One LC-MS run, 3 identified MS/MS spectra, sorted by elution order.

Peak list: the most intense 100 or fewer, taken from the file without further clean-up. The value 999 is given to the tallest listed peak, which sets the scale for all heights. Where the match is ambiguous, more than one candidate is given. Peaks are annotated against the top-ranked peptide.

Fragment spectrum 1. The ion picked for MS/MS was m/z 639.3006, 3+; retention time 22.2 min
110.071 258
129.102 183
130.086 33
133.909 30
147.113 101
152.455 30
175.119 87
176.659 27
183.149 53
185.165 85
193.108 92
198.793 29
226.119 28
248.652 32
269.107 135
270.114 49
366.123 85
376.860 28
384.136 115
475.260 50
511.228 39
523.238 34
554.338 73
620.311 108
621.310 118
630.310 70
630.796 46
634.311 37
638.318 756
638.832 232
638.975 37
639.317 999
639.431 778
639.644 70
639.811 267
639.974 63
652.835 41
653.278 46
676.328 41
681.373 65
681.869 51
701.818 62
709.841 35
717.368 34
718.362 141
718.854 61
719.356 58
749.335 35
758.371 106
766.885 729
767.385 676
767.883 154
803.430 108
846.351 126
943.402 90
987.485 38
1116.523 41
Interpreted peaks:
175.119: y1
621.310: y11++
718.362: y13++
766.885: y14++
269.107: b2
384.136: b3
681.373: y6-H2O
709.841: y13-NH3++
758.371: y14-NH3++
366.123: b3-H2O
110.071: imm H
270.114: b2 13C
767.385: y14++ 13C
767.883: y14++ 13C2
Plausible peptides: {"HMDPPPAPMQDRSPSPR": "90%"}
Theoretical neutral mass: 1914.8829 Da | Bond coverage: 5 of 16 | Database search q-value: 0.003

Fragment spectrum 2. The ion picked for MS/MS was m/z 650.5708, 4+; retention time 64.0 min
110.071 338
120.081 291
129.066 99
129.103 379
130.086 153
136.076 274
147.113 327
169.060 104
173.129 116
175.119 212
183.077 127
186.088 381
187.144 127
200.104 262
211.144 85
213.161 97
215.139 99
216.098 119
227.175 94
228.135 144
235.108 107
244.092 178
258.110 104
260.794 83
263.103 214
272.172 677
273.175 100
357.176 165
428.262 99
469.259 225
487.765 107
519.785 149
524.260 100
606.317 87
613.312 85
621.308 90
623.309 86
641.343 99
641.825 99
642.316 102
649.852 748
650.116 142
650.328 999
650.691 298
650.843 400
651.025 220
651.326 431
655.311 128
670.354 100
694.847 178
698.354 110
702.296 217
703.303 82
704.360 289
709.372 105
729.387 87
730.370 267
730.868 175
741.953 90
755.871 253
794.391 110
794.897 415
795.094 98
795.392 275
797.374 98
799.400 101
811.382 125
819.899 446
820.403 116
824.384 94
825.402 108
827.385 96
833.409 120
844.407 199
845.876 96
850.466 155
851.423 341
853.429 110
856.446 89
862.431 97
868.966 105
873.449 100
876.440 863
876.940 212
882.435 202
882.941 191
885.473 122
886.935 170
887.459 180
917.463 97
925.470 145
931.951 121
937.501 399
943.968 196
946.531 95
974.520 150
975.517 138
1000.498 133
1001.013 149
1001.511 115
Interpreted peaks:
175.119: y1
613.312: y10++
694.847: y11++
730.370: y12++
794.897: y13++
851.423: y14++
886.935: y15++
943.968: y16++
1000.498: y17++
244.092: b2
827.385: b7
216.098: a2
110.071: imm H
136.076: imm Y
730.868: y12++ 13C
795.392: y13++ 13C
Plausible peptides: {"NEEQVLNAIEAYTEHRPEITSR": "90%"}
Theoretical neutral mass: 2598.2674 Da | Bond coverage: 10 of 21 | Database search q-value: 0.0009

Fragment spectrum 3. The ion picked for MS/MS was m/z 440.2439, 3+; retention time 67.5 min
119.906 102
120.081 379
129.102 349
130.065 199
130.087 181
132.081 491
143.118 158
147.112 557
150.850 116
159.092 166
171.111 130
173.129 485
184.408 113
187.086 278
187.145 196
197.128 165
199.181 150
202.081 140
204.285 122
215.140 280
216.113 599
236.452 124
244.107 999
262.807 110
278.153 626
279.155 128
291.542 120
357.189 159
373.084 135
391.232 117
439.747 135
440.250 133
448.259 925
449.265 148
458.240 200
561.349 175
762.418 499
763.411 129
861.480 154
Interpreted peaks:
147.112: y1
278.153: y2
391.232: y3
448.259: y4
561.349: y5
762.418: y7
861.480: y8
244.107: b2
357.189: b3
458.240: b4
129.102: y1-H2O
130.087: y1-NH3
216.113: a2
143.118: IG-CO internal
171.111: IG internal
187.145: LT-CO internal
197.128: LT-H2O internal
202.081: SN internal
215.140: LT internal
159.092: imm W
279.155: y2 13C
449.265: y4 13C
Plausible peptides: {"GWLTVSNIGIMK": "99%"}
Theoretical neutral mass: 1317.7115 Da | Bond coverage: 9 of 11 | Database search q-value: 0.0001

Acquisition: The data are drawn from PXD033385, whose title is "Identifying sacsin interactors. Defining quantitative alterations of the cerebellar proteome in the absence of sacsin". Organisms in this study: Homo sapiens and Mus musculus. Digestion protease: trypsin. Precursor fragmentation: HCD.